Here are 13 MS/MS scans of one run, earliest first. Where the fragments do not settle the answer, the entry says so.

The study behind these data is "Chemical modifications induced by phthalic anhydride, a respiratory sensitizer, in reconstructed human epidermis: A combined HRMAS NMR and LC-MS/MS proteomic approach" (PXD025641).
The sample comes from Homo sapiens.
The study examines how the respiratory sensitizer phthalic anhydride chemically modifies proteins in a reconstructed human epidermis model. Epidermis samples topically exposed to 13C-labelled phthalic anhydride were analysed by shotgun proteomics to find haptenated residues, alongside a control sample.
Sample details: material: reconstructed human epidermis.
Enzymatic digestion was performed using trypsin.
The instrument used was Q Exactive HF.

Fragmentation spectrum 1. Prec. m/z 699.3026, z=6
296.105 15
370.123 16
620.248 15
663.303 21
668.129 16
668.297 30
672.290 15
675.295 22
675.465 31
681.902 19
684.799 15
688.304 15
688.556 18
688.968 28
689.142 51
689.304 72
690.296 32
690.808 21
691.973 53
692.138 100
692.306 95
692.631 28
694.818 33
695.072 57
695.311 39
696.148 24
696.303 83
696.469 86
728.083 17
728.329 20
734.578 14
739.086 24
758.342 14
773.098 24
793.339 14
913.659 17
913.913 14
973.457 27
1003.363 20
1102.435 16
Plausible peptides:
1) SGHSESSDSEVHSGGSHTHSGHTHSQARSQHGESESTVHK as its M+2 isotope, 0.20
2) SGHSESSDSEVHSGGSHTHSGHTHSQARSQ[Deamidated]HGESESTVHK as its M+1 isotope, 0.20
3) SGHSESSDSEVHSGGSHTHSGHTHSQ[Deamidated]ARSQHGESESTVHK as its M+1 isotope, 0.20
Explained peaks for the leading candidate: b(12)^2 (620.248); y(12)^2 (663.303); precursor-NH3^6 (696.148); y(9) (973.457); b(10) (1003.363); b(11) (1102.435)

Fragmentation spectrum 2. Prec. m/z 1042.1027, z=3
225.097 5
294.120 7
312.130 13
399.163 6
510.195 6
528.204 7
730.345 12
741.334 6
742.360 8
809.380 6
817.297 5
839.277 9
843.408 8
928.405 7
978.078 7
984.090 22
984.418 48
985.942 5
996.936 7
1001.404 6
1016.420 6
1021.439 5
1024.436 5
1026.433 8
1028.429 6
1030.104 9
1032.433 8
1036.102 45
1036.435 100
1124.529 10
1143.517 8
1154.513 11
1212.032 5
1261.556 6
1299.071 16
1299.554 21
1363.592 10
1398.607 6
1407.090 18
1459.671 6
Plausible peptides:
1) SSHSESSDSEVHSEASPTHSGHTHSQAGSR with a sodium ion in place of a proton (+21.982 Da); the site is not settled, 0.40
Explained peaks: internal SH (225.097); b(3)-H2O (294.120); b(3) (312.130); b(4) (399.163); b(5)-H2O (510.195); b(5) (528.204); y(14)^2 (730.345); y(7) (742.360); y(16)^2 (809.380); b(8) (817.297); y(8) (843.408); y(18)^2 (928.405); y(28)^3 (984.090); y(28)^3 13C (984.418); y(19)^2 (996.936); precursor-H2O^3 (1036.102); precursor-NH3^3 (1036.435); y(11) (1124.529); y(22)^2 (1154.513); y(23)^2 (1212.032); y(25)^2 (1299.071); y(26)^2 (1363.592); y(27)^2 (1407.090); y(14) (1459.671)

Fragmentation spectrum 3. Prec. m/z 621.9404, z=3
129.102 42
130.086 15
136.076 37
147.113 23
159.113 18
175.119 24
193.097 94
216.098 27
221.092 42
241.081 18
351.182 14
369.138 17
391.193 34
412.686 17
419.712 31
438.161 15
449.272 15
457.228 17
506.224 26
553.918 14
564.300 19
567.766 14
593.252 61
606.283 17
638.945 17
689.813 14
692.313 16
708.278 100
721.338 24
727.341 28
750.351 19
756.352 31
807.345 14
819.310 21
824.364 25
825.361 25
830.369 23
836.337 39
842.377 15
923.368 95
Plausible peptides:
1) TSR[Deamidated]HQGSSVSQDSDSER, 0.98
Explained peaks: y(1) (175.119); internal SQ (216.098); y(3) (391.193); b(8)-H2O^2 (412.686); y(4) (506.224); y(5) (593.252); y(6) (708.278); y(7)-NH3 (819.310); b(8)-H2O (824.364); b(8)-H2O 13C (825.361); y(7) (836.337); b(8) (842.377); y(8) (923.368)

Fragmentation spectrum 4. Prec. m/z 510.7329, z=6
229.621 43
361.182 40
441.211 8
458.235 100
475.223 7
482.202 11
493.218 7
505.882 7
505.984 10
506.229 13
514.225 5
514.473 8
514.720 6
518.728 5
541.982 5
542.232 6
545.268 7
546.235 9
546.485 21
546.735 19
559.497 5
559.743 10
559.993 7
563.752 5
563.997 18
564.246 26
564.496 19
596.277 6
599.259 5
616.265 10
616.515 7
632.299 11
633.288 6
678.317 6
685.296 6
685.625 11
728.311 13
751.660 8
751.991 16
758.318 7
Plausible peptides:
1) QSGTHHTESSSHGQAVSSHEQARSSPGER as its M+1 isotope, 0.30
2) QSGTHHTESSSHGQ[Deamidated]AVSSHEQARSSPGER, 0.15
3) QSGTHHTESSSHGQAVSSHEQ[Deamidated]ARSSPGER, 0.15
Explained peaks for the leading candidate: y(4)^2 (229.621); y(3) (361.182); y(4)-NH3 (441.211); y(4) (458.235); internal SHEQ (482.202); b(5)-H2O (493.218); y(5) (545.268); y(6) (632.299); b(15)-NH3^2 (758.318)

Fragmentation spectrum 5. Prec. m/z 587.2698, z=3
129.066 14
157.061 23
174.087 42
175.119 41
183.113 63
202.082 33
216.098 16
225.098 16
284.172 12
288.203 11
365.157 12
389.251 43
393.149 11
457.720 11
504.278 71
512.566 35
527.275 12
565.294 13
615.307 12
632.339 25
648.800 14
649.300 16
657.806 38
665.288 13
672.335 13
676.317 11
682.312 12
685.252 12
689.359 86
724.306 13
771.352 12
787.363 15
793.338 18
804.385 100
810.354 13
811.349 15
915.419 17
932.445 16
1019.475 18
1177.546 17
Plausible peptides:
1) NSSR[Deamidated]HSASQDGQDTIR, 0.90
Explained peaks: a(2) (174.087); y(1) (175.119); b(2) (202.082); internal SQ (216.098); internal HS (225.098); y(2) (288.203); y(3) (389.251); y(8)-H2O^2 (457.720); y(4) (504.278); y(5)-NH3 (615.307); y(5) (632.339); y(12)-H2O^2 (648.800); y(12)-H2O^2 13C (649.300); y(12)^2 (657.806); y(6)-NH3 (672.335); y(6) (689.359); b(7)-NH3 (724.306); y(14)-NH3^2 (771.352); y(7)-NH3 (787.363); y(7) (804.385); b(8)-H2O (810.354); y(8)-NH3 (915.419); y(8) (932.445); y(9) (1019.475); y(11) (1177.546)

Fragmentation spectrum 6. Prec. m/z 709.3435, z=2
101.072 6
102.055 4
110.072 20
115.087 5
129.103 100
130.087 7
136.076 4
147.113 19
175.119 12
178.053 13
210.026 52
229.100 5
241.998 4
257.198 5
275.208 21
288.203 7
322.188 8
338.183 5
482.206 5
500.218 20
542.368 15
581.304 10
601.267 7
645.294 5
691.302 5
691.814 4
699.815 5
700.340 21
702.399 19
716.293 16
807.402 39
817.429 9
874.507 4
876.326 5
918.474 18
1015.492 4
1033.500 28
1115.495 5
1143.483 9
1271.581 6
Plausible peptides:
1) C[Pyro-carbamidomethyl]LKDTDC[Carbamidomethyl]PGIKK, 0.75
Explained peaks: y(1)-H2O (129.103); y(1)-NH3 (130.087); y(1) (147.113); a(2) (229.100); y(2)-H2O (257.198); y(2) (275.208); b(4)-H2O (482.206); b(4) (500.218); y(5) (542.368); y(10)^2 (581.304); b(5) (601.267); precursor-H2O^2 (700.340); y(6) (702.399); b(6) (716.293); y(7) (817.429); b(7) (876.326); y(8) (918.474); y(9)-H2O (1015.492); y(9) (1033.500); a(10) (1115.495); b(10) (1143.483); b(11) (1271.581)

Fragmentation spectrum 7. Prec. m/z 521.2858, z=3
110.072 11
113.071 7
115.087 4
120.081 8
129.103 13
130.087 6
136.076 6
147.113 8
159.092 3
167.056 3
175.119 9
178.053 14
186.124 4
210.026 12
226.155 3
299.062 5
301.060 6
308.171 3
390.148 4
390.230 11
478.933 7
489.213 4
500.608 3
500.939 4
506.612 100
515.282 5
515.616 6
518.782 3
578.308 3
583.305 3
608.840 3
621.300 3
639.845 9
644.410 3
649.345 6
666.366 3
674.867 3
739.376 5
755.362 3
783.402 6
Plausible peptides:
1) [Delta:H(2)C(2)]-TRLEQEIATYRR, 0.80
Explained peaks: imm. Y (136.076); y(1) (175.119); y(6)^2 (390.230); y(11)^3 (478.933); precursor-H2O^3 (515.282); precursor-NH3^3 (515.616); y(8)^2 (518.782); y(4)-NH3 (578.308); y(9)^2 (583.305); y(10)^2 (639.845); y(5)-NH3 (649.345); y(5) (666.366); b(6) (783.402)

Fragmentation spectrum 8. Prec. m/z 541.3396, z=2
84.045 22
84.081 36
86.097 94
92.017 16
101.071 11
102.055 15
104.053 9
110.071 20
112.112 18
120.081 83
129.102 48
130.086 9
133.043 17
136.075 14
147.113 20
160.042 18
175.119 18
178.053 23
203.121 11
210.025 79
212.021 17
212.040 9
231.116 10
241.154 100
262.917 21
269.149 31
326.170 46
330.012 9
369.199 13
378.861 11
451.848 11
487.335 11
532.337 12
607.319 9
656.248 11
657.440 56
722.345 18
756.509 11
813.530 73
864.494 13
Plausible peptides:
1) [Delta:H(2)C(2)]-ELGVGIALRK, 0.80
Explained peaks: imm. E-H2O (84.045); imm. K-NH3 (84.081); imm. L/I (86.097); imm. E (102.055); y(1)-H2O (129.102); y(1)-NH3 (130.086); y(1) (147.113); a(2) (241.154); b(2) (269.149); b(3) (326.170); y(4) (487.335); precursor-H2O^2 (532.337); y(6) (657.440); y(7) (756.509); y(8) (813.530)

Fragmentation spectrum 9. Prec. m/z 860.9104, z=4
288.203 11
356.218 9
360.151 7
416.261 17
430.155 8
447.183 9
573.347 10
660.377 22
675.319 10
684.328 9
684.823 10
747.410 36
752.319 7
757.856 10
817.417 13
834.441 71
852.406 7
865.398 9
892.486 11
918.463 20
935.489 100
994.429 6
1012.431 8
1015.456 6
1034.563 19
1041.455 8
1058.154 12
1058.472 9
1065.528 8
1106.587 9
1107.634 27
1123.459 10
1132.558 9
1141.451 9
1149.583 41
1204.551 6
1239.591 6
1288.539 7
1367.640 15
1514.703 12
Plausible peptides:
1) LLEGEDAHLSSSQFSSGSQSSRDVTSSSRQ[Deamidated]IR as its M+1 isotope, 0.90
Explained peaks: y(2) (288.203); b(3) (356.218); internal SGSQ (360.151); y(4) (573.347); y(5) (660.377); b(13)-H2O^2 (675.319); b(13)^2 (684.328); y(6) (747.410); b(14)^2 (757.856); y(7)-NH3 (817.417); y(7) (834.441); b(8) (865.398); y(8)-NH3 (918.463); y(8) (935.489); b(20)-H2O^2 (1015.456); y(9) (1034.563); b(10) (1065.528); y(10)-NH3 (1132.558); y(10) (1149.583); b(12) (1239.591); b(13) (1367.640); b(14) (1514.703)

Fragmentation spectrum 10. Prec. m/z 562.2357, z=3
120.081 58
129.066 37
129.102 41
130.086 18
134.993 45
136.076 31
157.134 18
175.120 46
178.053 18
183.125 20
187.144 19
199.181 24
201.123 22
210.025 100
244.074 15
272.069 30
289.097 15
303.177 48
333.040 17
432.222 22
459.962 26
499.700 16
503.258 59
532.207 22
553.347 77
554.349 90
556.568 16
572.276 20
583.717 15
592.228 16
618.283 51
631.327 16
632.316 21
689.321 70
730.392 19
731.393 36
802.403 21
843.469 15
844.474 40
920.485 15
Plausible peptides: unassigned

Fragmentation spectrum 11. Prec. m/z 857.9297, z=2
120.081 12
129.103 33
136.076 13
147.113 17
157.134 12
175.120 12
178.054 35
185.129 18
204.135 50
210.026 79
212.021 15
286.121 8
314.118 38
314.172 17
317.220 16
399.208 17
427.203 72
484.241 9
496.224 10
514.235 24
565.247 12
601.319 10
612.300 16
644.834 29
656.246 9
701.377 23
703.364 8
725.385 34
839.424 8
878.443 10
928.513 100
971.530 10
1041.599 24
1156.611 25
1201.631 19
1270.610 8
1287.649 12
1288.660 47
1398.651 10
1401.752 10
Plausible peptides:
1) C[Pyro-carbamidomethyl]AVLSC[Carbamidomethyl]LPKEEQIGK, 0.70
Explained peaks: y(1)-H2O (129.103); y(1) (147.113); y(2) (204.135); a(3) (286.121); b(3) (314.118); y(3) (317.220); a(4) (399.208); b(4) (427.203); internal PKEE (484.241); b(5)-H2O (496.224); b(5) (514.235); y(10)^2 (601.319); internal PKEEQ (612.300); y(11)^2 (644.834); y(12)^2 (701.377); y(6) (703.364); internal PKEEQI (725.385); y(8) (928.513); y(9) (1041.599); y(10) (1201.631); y(11) (1288.660); b(12) (1398.651); y(12) (1401.752)

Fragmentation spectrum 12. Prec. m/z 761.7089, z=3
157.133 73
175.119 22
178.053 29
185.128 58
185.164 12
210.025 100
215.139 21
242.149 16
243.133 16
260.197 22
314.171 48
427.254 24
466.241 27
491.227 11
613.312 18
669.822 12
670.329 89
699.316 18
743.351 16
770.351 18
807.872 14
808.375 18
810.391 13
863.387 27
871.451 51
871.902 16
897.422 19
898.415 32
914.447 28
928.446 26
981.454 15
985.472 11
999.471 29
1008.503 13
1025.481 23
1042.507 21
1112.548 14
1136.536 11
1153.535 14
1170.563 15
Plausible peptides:
1) KYEMFAQTLQQ[Deamidated]SRGFGSFR as its M+1 isotope, 0.90
Explained peaks: y(1) (175.119); y(4) (466.241); b(8)-H2O^2 (491.227); y(5) (613.312); y(6) (670.329); b(5) (699.316); b(6) (770.351); b(7) (898.415); b(16)-H2O^2 (928.446); b(8)-H2O (981.454); b(8) (999.471); y(9)-NH3 (1025.481); y(9) (1042.507); b(9) (1112.548); y(10)-NH3 (1153.535); y(10) (1170.563)

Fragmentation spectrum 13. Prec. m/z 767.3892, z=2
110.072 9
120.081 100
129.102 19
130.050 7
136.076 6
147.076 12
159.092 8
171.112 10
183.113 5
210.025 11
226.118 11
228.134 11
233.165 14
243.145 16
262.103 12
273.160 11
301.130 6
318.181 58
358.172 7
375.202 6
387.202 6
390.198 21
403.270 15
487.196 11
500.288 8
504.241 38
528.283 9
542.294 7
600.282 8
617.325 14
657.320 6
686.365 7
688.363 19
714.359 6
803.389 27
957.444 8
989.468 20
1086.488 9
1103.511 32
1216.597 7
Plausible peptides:
1) LGFINWDAINKDQ, 0.99
Explained peaks: imm. F (120.081); y(1)-NH3 (130.050); y(1) (147.076); imm. W (159.092); b(2) (171.112); internal IN (228.134); internal NK (243.145); y(2) (262.103); internal NW (301.130); b(3) (318.181); internal NKD (358.172); internal FIN (375.202); y(3) (390.198); internal NWDA (487.196); y(4) (504.241); b(5)-NH3 (528.283); y(10)-NH3^2 (600.282); y(5) (617.325); y(6) (688.363); b(6)-NH3 (714.359); y(7) (803.389); y(8) (989.468); y(9)-NH3 (1086.488); y(9) (1103.511); y(10) (1216.597)